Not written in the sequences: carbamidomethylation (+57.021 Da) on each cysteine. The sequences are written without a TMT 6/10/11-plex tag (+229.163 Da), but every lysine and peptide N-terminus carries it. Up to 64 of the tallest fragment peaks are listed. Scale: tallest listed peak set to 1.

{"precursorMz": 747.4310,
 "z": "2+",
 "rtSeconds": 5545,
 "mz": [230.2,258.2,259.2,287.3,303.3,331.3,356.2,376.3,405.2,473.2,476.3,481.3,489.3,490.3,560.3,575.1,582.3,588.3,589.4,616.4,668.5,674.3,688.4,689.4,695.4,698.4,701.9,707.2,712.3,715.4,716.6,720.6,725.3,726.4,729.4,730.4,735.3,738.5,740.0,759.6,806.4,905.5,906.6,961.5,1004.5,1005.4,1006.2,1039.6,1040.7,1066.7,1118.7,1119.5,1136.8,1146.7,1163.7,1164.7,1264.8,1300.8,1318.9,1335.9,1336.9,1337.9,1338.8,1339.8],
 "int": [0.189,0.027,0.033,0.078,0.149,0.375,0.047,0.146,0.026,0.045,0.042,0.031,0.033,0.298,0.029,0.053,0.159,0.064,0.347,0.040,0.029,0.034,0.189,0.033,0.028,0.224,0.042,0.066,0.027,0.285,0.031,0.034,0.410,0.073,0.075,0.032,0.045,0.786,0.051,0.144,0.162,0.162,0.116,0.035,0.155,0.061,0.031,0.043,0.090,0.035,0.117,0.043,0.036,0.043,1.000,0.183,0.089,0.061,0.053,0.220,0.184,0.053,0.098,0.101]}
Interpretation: TPCFAVVNK
Chance of being right: 99%
Elemental formula: C62[13C]8H114N14[15N]2O17S
Matched intensity: 60%
Residues the ladder does not order: none
Annotation: y8 1163.7, precursor-18^2 738.5, b1 331.3, y3 589.4, y2 490.3, y4 688.4, y8 13C 1164.7, b5 806.4, b6 905.5, y8^2 582.3, b7 1004.5, a1 303.3, y1 376.3, y5 759.6, b8 1118.7, y6 906.6, b3 588.3, b7 13C 1005.4, b4 735.3, y8-17 1146.7, b8 13C 1119.5, y7 1066.7, y4 13C 689.4, a3 560.3

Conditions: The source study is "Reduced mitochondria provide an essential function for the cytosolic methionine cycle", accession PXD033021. The sample was sourced from Paratrimastix pyriformis. Recorded for this sample: material: cells; tmt channels: differential centrifugation subcellular fractions (LOPIT). Peptides were generated by digestion with trypsin. The measurements used Orbitrap Fusion as the mass spectrometer and CID for fragmentation. Fragment m/z values are accurate only to about 0.5.